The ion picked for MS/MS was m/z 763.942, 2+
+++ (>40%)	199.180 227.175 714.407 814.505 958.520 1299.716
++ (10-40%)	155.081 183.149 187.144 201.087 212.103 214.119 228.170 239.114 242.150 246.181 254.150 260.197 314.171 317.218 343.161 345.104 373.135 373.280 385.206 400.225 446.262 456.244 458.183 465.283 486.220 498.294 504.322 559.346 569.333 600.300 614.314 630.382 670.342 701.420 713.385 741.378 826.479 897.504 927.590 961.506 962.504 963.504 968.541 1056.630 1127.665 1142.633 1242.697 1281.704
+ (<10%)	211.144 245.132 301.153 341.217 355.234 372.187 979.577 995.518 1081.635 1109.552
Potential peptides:
#1 VKGDAEILAAIEAVK, probability 99%
Modified residues: none | Molecular formula: C68H119N17O22 | Calculated monoisotopic mass: 1525.8716 Da | Backbone bonds with an ion: 13 of 14 | Measured neutral mass: 1525.869 Da | Residues the ladder does not order: V14-K15
Peaks accounted for:
ion	m/z
y13	1299.716
y14++	714.407
IL-CO internal	199.180
y8	814.505
IL internal	227.175
b2	228.170
y7	701.420
y9	927.590
b10	968.541
y4	446.262
y3	317.218
y10	1056.630
y6	630.382
y11	1127.665
y2	246.181
b7	713.385
b13	1281.704
b6	600.300
y5	559.346
AEI internal	314.171
GDAE internal	373.135
b9	897.504
y12	1242.697
AAIE internal	385.206
AE internal	201.087
KGD internal	301.153
KGDA internal	372.187
b2-NH3	211.144
b11	1081.635

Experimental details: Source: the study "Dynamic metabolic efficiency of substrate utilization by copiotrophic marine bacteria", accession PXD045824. The study's record names Alteromonas macleodii and Ruegeria pomeroyi DSS-3. Conditions of this sample: strain: DSS-3; material: cells; medium: acetate. Peptides were generated by digestion with trypsin. Acquisition was done on Orbitrap Fusion.